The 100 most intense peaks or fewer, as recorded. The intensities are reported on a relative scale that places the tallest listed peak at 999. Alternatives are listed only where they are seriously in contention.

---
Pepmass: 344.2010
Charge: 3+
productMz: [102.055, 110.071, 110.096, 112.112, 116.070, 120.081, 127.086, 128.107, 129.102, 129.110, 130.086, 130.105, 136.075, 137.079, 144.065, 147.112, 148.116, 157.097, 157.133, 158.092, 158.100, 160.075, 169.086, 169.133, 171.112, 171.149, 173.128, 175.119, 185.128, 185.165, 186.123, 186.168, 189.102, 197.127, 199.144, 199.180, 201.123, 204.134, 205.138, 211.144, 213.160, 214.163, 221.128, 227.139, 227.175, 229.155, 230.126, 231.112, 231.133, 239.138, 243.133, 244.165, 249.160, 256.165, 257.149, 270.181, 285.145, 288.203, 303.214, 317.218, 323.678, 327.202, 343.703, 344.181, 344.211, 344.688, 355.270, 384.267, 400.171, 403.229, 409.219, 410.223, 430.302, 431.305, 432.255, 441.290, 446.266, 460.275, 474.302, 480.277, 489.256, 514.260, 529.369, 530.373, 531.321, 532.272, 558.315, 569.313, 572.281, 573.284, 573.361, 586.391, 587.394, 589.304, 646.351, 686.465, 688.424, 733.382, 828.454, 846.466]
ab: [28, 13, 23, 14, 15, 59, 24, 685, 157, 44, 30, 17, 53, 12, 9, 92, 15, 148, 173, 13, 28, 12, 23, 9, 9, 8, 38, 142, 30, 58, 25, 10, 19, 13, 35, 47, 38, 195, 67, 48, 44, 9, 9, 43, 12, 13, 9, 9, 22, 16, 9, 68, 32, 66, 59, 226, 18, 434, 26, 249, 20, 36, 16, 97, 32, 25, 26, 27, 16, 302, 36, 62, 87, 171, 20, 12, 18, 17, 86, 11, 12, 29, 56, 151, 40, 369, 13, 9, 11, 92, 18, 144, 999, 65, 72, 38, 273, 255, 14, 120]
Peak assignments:
  175.119 y1 +R
  303.214 y2 +K
  432.255 y3 +E
  531.321 y4 +V
  646.351 y5 +D
  323.678 y5^2
  733.382 y6 +S
  846.466 y7 +L
  480.277 y8^2 +L
  185.128 b2 +AL
  158.092 y1-17
  828.454 y7-18
  157.133 a2
  102.055 imm(E)
Plausible peptides: {"ALLSDVEKR": 0.90}
Modified residues: none | Chemical formula: C44H79N13O15 | Calculated monoisotopic mass: 1029.5819 Da | Explained intensity: 12% | Backbone bonds with an ion: 8 of 8 | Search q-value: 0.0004 | Measured neutral mass: 1029.581 Da

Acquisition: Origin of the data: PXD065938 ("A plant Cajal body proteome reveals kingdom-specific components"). The sample was obtained from Nicotiana benthamiana. Digestion of the proteins employed trypsin. Fragments with a clear isotope pattern were recalculated as singly charged ions.